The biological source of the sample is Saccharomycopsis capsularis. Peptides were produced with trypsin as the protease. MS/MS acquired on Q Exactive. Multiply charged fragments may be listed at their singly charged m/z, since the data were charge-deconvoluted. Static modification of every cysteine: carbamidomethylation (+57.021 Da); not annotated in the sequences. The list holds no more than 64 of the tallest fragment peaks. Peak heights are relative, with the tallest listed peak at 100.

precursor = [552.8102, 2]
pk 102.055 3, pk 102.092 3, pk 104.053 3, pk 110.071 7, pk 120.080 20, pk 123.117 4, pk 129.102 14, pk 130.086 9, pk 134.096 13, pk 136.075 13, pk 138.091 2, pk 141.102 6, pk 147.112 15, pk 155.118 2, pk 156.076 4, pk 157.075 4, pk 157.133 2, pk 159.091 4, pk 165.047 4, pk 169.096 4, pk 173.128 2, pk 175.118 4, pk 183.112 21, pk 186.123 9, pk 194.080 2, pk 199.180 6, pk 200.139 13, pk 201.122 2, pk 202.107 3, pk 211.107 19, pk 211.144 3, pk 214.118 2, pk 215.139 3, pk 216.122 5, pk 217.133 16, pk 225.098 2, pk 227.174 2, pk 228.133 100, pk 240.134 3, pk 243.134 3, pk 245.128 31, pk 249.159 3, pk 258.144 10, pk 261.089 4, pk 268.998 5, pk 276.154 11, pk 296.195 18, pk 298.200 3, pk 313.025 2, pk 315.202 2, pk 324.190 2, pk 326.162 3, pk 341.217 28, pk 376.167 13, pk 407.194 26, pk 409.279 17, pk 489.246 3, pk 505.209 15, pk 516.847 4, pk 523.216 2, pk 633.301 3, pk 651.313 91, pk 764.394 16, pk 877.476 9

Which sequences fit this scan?
LNLIPFMEK (99%)

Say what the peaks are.
immonium E	102.055
immonium M	104.053
immonium F	120.080
y1-H2O+	129.102
y1-NH3+	130.086
y1+	147.112
int. LI-CO	199.180
a2+	200.139
b2-NH3+	211.107
int. IP	211.144
int. PF-CO	217.133
int. LI	227.174
b2+	228.133
int. PF	245.128
y2-H2O+	258.144
int. ME	261.089
y2+	276.154
b3-NH3+	324.190
y5++	326.162
b3+	341.217
int. PFM	376.167
y3+	407.194
int. IPFM	489.246
int. PFME	505.209
y5-H2O+	633.301
y5+	651.313
y6+	764.394
y7+	877.476

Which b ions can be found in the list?
b2 and b3.

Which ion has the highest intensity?
The peak at m/z 228.133 is the ion b2+, which here means the first 2 residues (LN), charge 1+.

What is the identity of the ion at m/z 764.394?
m/z 764.394 represents y6+, namely the last 6 residues (IPFMEK), charge 1+.